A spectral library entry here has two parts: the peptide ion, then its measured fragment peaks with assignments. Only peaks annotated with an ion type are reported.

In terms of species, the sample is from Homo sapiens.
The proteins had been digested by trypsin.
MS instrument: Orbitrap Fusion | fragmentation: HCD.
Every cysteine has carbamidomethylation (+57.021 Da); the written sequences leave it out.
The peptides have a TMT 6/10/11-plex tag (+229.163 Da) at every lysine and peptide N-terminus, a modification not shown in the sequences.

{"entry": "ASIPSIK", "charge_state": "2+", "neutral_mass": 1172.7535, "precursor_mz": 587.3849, "data": [[230.170, 0.251, "intact tag"], [273.212, 0.070, "a1"], [301.207, 0.143, "b1"], [360.245, 0.033, "a2"], [370.229, 0.018, "b2-H2O"], [376.275, 0.211, "y1"], [388.239, 0.362, "b2"], [473.328, 0.244, "a3"], [483.314, 0.060, "b3-H2O"], [489.359, 0.052, "y2"], [501.323, 0.487, "b3"], [576.390, 0.058, "y3"], [578.378, 0.059, "precursor-H2O(2+)"], [673.445, 1.000, "y4"], [685.408, 0.056, "b5"], [770.498, 0.037, "a6"], [780.482, 0.015, "b6-H2O"], [786.528, 0.059, "y5"], [798.492, 0.056, "b6"], [873.561, 0.163, "y6"]]}
ID confidence: 0.99

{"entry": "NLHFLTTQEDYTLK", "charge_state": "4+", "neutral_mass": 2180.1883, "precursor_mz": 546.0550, "data": [[101.071, 0.045, "Q immonium"], [102.055, 0.063, "E immonium"], [110.071, 0.163, "H immonium"], [120.081, 0.158, "F immonium"], [136.076, 0.561, "Y immonium"], [187.144, 0.095, "int LT-CO"], [215.139, 0.038, "int LT"], [230.114, 0.047, "int TQ"], [230.170, 0.115, "intact tag"], [245.183, 0.044, "y2(2+)"], [261.158, 0.031, "int FL"], [297.681, 0.208, "b3(2+)"], [344.214, 0.034, "b1"], [371.216, 0.267, "b4(2+)"], [373.135, 0.041, "int QED"], [376.275, 1.000, "y1"], [427.758, 0.177, "b5(2+)"], [429.302, 0.027, "a2"], [457.298, 0.141, "b2"], [469.276, 0.196, "b6-H2O(2+)"], [474.184, 0.038, "int TQED"], [478.283, 0.121, "b6(2+)"], [489.360, 0.870, "y2"], [519.801, 0.114, "b7-H2O(2+)"], [528.808, 0.059, "b7(2+)"], [566.360, 0.035, "a3"], [583.830, 0.085, "b8-H2O(2+)"], [590.408, 0.493, "y3"], [592.835, 0.119, "b8(2+)"], [594.357, 0.284, "b3"], [648.844, 0.043, "b9-NH3(2+)"], [657.357, 0.119, "b9(2+)"], [705.864, 0.070, "b10-H2O(2+)"], [706.362, 0.078, "b10-NH3(2+)"], [714.870, 0.580, "b10(2+)"], [735.462, 0.050, "y4-H2O"], [741.426, 0.176, "b4"], [753.470, 0.089, "y4"], [796.399, 0.027, "b11(2+)"], [837.921, 0.034, "b12-H2O(2+)"], [854.509, 0.187, "b5"], [868.499, 0.027, "y5"], [937.548, 0.030, "b6-H2O"], [955.557, 0.080, "b6"]]}
ID confidence: 0.99

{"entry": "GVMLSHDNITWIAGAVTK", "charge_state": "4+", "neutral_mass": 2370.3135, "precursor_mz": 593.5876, "data": [[110.071, 0.033, "H immonium"], [159.092, 0.164, "W immonium"], [173.129, 0.020, "int LS-CO"], [200.103, 0.040, "int AGA"], [201.123, 0.042, "int LS"], [228.134, 0.019, "int NI"], [230.077, 0.019, "int DN"], [230.170, 0.081, "intact tag"], [239.165, 0.020, "y2(2+)"], [242.150, 0.021, "int IAG"], [288.700, 0.022, "y3(2+)"], [376.275, 0.375, "y1"], [459.313, 0.020, "y2-H2O"], [477.323, 1.000, "y2"], [485.255, 0.100, "b7(2+)"], [542.277, 0.280, "b8(2+)"], [558.381, 0.019, "y3-H2O"], [576.392, 0.329, "y3"], [598.819, 0.303, "b9(2+)"], [630.385, 0.030, "b4"], [640.337, 0.791, "b10-H2O(2+)"], [647.430, 0.070, "y4"], [649.342, 0.375, "b10(2+)"], [686.444, 0.020, "y5-H2O"], [704.452, 0.257, "y5"], [717.416, 0.054, "b5"], [733.377, 0.209, "b11-H2O(2+)"], [742.383, 0.248, "b11(2+)"], [775.489, 0.159, "y6"], [789.917, 0.025, "b12-H2O(2+)"], [790.419, 0.040, "b12-H2O(2+) 13C"], [798.925, 0.087, "b12(2+)"], [834.443, 0.052, "b13(2+)"], [854.472, 0.034, "b6"], [862.954, 0.071, "b14(2+)"], [969.503, 0.028, "b7"], [1196.633, 0.026, "b9"]]}
ID confidence: 0.99

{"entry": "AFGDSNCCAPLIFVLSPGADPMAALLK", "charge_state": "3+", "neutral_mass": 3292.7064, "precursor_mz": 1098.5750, "data": [[183.149, 0.167, "int PL-CO"], [201.105, 0.042, "int PM-CO"], [211.144, 0.277, "int PL"], [219.149, 0.043, "int FV-CO"], [229.100, 0.046, "int PM"], [230.170, 0.070, "intact tag"], [247.144, 0.055, "int FV"], [282.183, 0.043, "int APL"], [301.207, 0.050, "b1"], [324.228, 0.122, "int PLI"], [341.146, 0.189, "int PGAD"], [371.173, 0.046, "int PMAA"], [376.275, 0.161, "y1"], [489.360, 0.150, "y2"], [602.444, 0.121, "y3"], [620.327, 0.063, "b4"], [656.879, 0.118, "y11(2+)"], [673.480, 0.165, "y4"], [744.521, 0.107, "y5"], [821.405, 0.056, "b6"], [972.611, 0.781, "y7"], [981.432, 0.084, "b7"], [1087.635, 0.159, "y8"], [1141.458, 0.264, "b8"], [1184.506, 0.069, "a9"], [1212.497, 1.000, "b9"], [1215.688, 0.066, "y10"], [1216.697, 0.086, "y10 13C"], [1312.746, 0.639, "y11"], [1399.781, 0.168, "y12"], [1400.791, 0.183, "y12 13C"], [1422.633, 0.225, "b11"], [1512.852, 0.062, "y13"], [1535.717, 0.142, "b12"], [1682.770, 0.104, "b13"], [1781.853, 0.047, "b14"], [1894.922, 0.045, "b15"]]}
ID confidence: 0.99